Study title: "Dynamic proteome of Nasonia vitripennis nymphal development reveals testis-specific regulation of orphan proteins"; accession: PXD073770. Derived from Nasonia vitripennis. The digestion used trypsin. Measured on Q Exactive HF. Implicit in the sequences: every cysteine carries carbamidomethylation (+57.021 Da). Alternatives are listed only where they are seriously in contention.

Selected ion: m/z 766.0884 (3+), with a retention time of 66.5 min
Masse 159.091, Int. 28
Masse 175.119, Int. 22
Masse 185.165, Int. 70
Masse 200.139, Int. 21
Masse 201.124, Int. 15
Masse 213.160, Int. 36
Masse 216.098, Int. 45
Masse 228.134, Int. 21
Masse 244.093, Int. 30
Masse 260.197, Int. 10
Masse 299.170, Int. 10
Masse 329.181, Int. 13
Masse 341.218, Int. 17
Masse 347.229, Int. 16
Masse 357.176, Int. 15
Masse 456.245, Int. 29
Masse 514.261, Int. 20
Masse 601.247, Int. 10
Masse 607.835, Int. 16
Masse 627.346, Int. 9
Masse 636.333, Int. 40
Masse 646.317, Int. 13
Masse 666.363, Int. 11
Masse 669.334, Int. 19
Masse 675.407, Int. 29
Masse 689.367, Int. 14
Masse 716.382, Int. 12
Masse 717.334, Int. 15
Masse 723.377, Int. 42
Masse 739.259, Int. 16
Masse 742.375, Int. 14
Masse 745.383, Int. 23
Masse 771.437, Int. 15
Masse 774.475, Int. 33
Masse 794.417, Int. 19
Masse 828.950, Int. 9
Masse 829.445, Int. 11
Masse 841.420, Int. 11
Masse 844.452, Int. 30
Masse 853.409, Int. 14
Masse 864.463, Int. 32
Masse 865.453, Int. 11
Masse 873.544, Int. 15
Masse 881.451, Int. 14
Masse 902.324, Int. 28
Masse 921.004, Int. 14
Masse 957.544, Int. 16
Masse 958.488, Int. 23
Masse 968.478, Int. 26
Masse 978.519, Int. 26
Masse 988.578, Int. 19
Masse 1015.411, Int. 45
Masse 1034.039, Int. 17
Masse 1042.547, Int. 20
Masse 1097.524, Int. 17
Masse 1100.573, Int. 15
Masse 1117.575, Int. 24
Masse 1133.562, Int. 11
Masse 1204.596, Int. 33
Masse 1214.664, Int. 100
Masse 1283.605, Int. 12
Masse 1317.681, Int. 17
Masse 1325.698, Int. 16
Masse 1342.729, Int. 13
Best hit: LVQDIADAKQPEDVVTNISLK, very high
Modified residues: none
Calculated mass: 2295.2322 Da
Mass error: +4.9 ppm
Intensity explained: 48%
Observed mass: 2295.243 Da
Assigned peaks:
Masse 159.091, Int. 28 "none"
Masse 175.119, Int. 22 "none"
Masse 185.165, Int. 70 "a2"
Masse 200.139, Int. 21 "int AK"
Masse 201.124, Int. 15 "int VT"
Masse 213.160, Int. 36 "b2"
Masse 216.098, Int. 45 "none"
Masse 228.134, Int. 21 "int VQ"
Masse 244.093, Int. 30 "int QD"
Masse 260.197, Int. 10 "y2"
Masse 299.170, Int. 10 "none"
Masse 329.181, Int. 13 "none"
Masse 341.218, Int. 17 "b3"
Masse 347.229, Int. 16 "y3"
Masse 357.176, Int. 15 "int QDI"
Masse 456.245, Int. 29 "b4"
Masse 514.261, Int. 20 "none"
Masse 601.247, Int. 10 "none"
Masse 607.835, Int. 16 "y11(2+)"
Masse 627.346, Int. 9 "none"
Masse 636.333, Int. 40 "none"
Masse 646.317, Int. 13 "none"
Masse 666.363, Int. 11 "none"
Masse 669.334, Int. 19 "none"
Masse 675.407, Int. 29 "y6"
Masse 689.367, Int. 14 "none"
Masse 716.382, Int. 12 "none"
Masse 717.334, Int. 15 "none"
Masse 723.377, Int. 42 "none"
Masse 739.259, Int. 16 "none"
Masse 742.375, Int. 14 "none"
Masse 745.383, Int. 23 "none"
Masse 771.437, Int. 15 "y14(2+)"
Masse 774.475, Int. 33 "y7"
Masse 794.417, Int. 19 "none"
Masse 828.950, Int. 9 "y15(2+)"
Masse 829.445, Int. 11 "y15(2+) isotope"
Masse 841.420, Int. 11 "none"
Masse 844.452, Int. 30 "none"
Masse 853.409, Int. 14 "none"
Masse 864.463, Int. 32 "y16(2+)"
Masse 865.453, Int. 11 "none"
Masse 873.544, Int. 15 "y8"
Masse 881.451, Int. 14 "none"
Masse 902.324, Int. 28 "none"
Masse 921.004, Int. 14 "y17(2+)"
Masse 957.544, Int. 16 "none"
Masse 958.488, Int. 23 "none"
Masse 968.478, Int. 26 "none"
Masse 978.519, Int. 26 "y18(2+)"
Masse 988.578, Int. 19 "y9"
Masse 1015.411, Int. 45 "none"
Masse 1034.039, Int. 17 "y19-NH3(2+)"
Masse 1042.547, Int. 20 "y19(2+)"
Masse 1097.524, Int. 17 "none"
Masse 1100.573, Int. 15 "y10-NH3"
Masse 1117.575, Int. 24 "none"
Masse 1133.562, Int. 11 "none"
Masse 1204.596, Int. 33 "none"
Masse 1214.664, Int. 100 "y11"
Masse 1283.605, Int. 12 "none"
Masse 1317.681, Int. 17 "none"
Masse 1325.698, Int. 16 "y12-NH3"
Masse 1342.729, Int. 13 "y12"
Likely interfering peptide: SQLSCIVVDNIER, charge 2, m/z 766.89; its peaks: 175.119 [y1], 216.098 [b2], 329.181 [b3], 646.317 [y5], 745.383 [y6], 844.452 [y7], 957.544 [y8], 1117.575 [y9], 1204.596 [y10], 1317.681 [y11]